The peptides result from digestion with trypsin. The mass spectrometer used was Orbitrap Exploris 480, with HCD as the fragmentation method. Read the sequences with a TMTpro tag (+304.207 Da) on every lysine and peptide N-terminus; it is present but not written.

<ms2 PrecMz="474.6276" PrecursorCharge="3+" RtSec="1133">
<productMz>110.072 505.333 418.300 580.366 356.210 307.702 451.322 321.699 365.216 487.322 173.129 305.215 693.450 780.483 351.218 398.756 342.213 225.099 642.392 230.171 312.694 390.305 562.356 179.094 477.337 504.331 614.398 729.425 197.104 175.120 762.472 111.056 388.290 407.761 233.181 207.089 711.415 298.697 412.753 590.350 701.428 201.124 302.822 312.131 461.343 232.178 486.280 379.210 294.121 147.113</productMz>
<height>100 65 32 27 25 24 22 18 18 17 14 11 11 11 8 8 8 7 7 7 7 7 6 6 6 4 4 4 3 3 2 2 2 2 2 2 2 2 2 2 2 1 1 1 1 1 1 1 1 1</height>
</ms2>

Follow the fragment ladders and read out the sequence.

Precursor m/z = 474.6276, charge = 3+, neutral mass = 1420.861 Da.

We read the y series from the C-terminus, starting from water plus a proton (19.018):
y1 451.322: +432.304 = K(+304.21)
y2 580.366: +129.044 = E
y3 693.450: +113.084 = L/I
y4 780.483: +87.033 = S
Delta mass, final y ion to intact peptide (MH+): 641.39 = a gap (residues unknown)

We read the b series from the N-terminus, starting from a proton (1.007):
b1 418.300: +417.293 = L/I with the terminal +304.21
b2 505.333: +87.033 = S
b3 642.392: +137.059 = H
b4 729.425: +87.033 = S
The gap from the last b ion to the whole peptide (MH+, less water) is 674.43, which corresponds to a gap (residues unknown)

The matching sequence is LSHSIEK, which has a calculated mass of 1420.854 Da. Note that the steps do not separate L from I.

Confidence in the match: 99%
Annotated peaks: 110.072 = immonium H | 505.333 = b2 | 418.300 = b1 | 580.366 = y2 | 356.210 = b4-H2O^2 | 451.322 = y1 | 321.699 = b3^2 | 365.216 = b4^2 | 487.322 = b2-H2O | 173.129 = int(SI-CO) | 305.215 = cleaved tag | 693.450 = y3 | 780.483 = y4 | 225.099 = int(SH) | 642.392 = b3 | 312.694 = b3-H2O^2 | 390.305 = a1 | 562.356 = y2-H2O | 477.337 = a2 | 614.398 = a3 | 729.425 = b4 | 197.104 = int(SH-CO) | 762.472 = y4-H2O | 207.089 = int(SH-H2O) | 711.415 = b4-H2O | 412.753 = b5-H2O^2 | 701.428 = a4 | 201.124 = int(SI) | 312.131 = int(SHS) | 486.280 = b6^2 | 294.121 = int(SHS-H2O)